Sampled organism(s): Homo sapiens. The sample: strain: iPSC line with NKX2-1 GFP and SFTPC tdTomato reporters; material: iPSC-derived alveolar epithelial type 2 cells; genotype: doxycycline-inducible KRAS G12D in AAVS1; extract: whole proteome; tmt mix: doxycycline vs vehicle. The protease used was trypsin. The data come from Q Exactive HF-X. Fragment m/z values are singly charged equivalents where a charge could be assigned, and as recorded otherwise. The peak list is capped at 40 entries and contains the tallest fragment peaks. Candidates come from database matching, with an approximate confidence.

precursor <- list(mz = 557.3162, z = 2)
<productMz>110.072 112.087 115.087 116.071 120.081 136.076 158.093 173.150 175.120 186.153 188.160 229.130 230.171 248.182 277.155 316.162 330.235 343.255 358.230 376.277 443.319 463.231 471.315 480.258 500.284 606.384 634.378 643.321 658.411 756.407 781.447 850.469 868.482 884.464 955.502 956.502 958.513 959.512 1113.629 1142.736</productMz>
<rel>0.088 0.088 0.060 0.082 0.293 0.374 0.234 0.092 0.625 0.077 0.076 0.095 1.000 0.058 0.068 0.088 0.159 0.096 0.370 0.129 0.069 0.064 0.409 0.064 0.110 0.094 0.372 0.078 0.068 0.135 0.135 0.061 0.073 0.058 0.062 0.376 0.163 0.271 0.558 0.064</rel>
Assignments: y1 at 175.120, y4 at 480.258, y5 at 643.321, y6 at 756.407, b1 at 358.230, b2 at 471.315, b3 at 634.378, b4 at 781.447, b5 at 868.482, y1-NH3 at 158.093, y2-NH3 at 229.130, y3-NH3 at 316.162, y4-NH3 at 463.231, b5-H2O at 850.469, a1 at 330.235, a2 at 443.319, a3 at 606.384, p at 1113.629, int(LY) at 277.155, imm R-NH3 at 112.087, imm F at 120.081, imm Y at 136.076, cleaved tag at 230.171
Interpretation: [TMT6plex]-QLYFSAR
Confidence: secure, 99%
PTMs: a TMT 6/10/11-plex tag on the N-terminus | Precursor mass error: -0.3 ppm | Explained intensity: 74% | Bond coverage: 6 of 6 | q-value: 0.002 | Precursor neutral mass: 1112.618 Da